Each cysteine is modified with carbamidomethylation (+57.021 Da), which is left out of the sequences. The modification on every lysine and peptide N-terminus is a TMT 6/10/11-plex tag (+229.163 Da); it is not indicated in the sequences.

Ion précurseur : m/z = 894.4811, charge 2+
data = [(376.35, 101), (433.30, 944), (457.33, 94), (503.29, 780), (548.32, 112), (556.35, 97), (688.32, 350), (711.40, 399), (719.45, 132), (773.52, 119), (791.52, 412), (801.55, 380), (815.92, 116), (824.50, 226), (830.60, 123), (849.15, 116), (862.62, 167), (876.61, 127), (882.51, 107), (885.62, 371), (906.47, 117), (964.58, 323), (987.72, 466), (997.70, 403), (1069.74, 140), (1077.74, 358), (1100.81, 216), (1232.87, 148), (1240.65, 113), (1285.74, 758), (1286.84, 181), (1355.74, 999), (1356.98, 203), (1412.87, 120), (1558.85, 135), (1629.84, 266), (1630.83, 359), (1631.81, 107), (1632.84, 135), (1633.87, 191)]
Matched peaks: 1355.74 (b10), 433.30 (y2), 503.29 (b3), 1285.74 (y9), 987.72 (y6), 711.40 (y4), 801.55 (b6), 885.62 (prec-H2O++), 1077.74 (b8), 688.32 (b5), 964.58 (b7), 824.50 (y5), 1100.81 (y7), 1286.84 (y9 M+1), 1412.87 (b11), 773.52 (a6), 1240.65 (b9), 548.32 (y3), 376.35 (y1)
Assignment: SADGQIYIYDGK [0.99]
Theoretical neutral mass: 1786.9507 Da
Error: -1.7 ppm
Cleavages seen: 8 of 11
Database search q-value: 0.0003
From protein: WD repeat-containing protein 1 (WDR1, O75083)
Residues: 208-219
Organism: Homo sapiens
Measured neutral mass: 1786.948 Da
Cleavage: one end was not made by the enzyme

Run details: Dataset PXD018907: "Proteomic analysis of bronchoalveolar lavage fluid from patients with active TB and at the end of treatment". Sample source (organism): Homo sapiens. Experimental condition: material: bronchoalveolar lavage fluid supernatant; mixed groups: active TB pretreatment and end of treatment in one TMT set; extract: albumin and IgG depleted, C18 StageTip fractionated peptides; fraction: fraction 3. Protease for the digest: trypsin. The fragmentation method was CID, and the measurements were made on Orbitrap Fusion Lumos. Low-resolution MS/MS; allow 0.5 m/z on fragment masses.